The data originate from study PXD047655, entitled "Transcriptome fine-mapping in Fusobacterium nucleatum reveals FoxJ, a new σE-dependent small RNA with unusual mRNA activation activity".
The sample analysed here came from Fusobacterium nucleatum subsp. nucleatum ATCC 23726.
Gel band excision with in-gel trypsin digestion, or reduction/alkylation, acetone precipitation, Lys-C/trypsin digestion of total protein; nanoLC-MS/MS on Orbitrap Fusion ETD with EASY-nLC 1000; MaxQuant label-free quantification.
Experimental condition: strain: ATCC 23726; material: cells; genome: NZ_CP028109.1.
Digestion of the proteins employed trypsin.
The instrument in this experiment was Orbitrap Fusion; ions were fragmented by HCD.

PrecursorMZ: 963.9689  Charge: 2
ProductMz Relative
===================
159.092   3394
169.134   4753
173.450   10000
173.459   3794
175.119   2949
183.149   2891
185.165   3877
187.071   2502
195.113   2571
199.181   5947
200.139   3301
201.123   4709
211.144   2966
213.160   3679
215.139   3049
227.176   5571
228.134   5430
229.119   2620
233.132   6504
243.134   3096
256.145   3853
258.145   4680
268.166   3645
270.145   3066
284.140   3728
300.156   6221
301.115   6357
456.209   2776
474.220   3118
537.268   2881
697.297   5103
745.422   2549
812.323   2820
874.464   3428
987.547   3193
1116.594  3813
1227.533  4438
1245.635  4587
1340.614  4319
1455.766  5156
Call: SSLGEIISNTLDC(+57.02)NFEK - 90%
Modified residues: carbamidomethylation on C13
Calculated monoisotopic mass: 1925.9041 Da
Mass error: +10.0 ppm
Share of listed intensity explained: 24%
Bonds covered: 6 of 16
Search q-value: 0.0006
From protein: Recombination factor protein RarA (HMPREF0397_0137, D5RAA2)
Location: 62-78
Observed mass: 1925.923 Da
Explained peaks: 537.268 y(4) | 697.297 y(5) | 812.323 y(6) | 1227.533 y(10) | 1340.614 y(11) | 474.220 b(5) | 258.145 y(2)-H2O | 270.145 b(3)-H2O | 456.209 b(5)-H2O | 300.156 int LGE